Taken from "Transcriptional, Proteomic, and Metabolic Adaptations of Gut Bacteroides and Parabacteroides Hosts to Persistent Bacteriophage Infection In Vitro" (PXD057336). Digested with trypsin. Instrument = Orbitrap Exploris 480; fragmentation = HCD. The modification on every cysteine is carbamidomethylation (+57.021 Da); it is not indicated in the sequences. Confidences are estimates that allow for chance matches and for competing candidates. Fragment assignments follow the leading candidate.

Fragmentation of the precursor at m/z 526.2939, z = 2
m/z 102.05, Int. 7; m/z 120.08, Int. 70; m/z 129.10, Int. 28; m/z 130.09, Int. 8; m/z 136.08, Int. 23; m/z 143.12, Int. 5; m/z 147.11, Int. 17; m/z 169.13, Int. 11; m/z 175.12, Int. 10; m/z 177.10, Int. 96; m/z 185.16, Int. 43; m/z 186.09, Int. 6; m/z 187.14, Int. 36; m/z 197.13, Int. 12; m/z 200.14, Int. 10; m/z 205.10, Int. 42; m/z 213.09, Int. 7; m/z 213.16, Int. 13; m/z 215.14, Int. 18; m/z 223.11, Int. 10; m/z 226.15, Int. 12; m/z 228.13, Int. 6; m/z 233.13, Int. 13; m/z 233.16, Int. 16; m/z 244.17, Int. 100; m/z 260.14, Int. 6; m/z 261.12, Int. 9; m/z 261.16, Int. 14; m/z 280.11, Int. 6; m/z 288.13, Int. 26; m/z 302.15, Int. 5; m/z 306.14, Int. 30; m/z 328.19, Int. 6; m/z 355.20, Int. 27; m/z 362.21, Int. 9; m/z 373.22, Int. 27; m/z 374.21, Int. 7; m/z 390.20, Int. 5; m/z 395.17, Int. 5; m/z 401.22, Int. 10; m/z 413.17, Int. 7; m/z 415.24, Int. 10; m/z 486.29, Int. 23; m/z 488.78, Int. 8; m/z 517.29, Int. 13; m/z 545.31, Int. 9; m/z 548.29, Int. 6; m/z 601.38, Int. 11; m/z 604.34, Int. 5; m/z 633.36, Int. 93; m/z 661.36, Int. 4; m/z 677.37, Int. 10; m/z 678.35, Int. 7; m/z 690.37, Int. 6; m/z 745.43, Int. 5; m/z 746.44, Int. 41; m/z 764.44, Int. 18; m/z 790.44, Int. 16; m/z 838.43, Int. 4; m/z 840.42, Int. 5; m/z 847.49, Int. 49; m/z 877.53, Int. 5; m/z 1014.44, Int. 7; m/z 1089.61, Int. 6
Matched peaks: y1 +K 147.11; y2 +P 244.17; y4 +IE 486.29; y5 +F 633.36; y6 +L 746.44; y7 +T 847.49; b2 +GF 205.10; b3 +T 306.14; y1-H2O 129.10; y1-NH3 130.09; y2-H2O 226.15; y3-H2O 355.20; y7-H2O 2+ 415.24; y8-H2O 2+ 488.78; b3-H2O 288.13; b4-H2O 401.22; b5-H2O 548.29; a2 177.10; precursor-H2O 2+ 517.29; int TL-CO 187.14; int TL-H2O 197.13; int TL 215.14; int LF-CO 233.16; int LF 261.16; int FTL 362.21; int FIE 390.20; E immonium 102.05; F immonium 120.08
Best hit: GFTLFIEPK - likely, 75% / GFTLFLEPK - long shot, 20%
Leucine and isoleucine cannot be told apart here.
Precursor neutral mass: 1050.573 Da
Further peaks fit a co-eluting peptide: VINLDKDSEPDIYNAIKR (4+, m/z 526.53): y1 175.12; b2 213.16; y5 601.38; y6 764.44; y7 877.53; y9 1089.61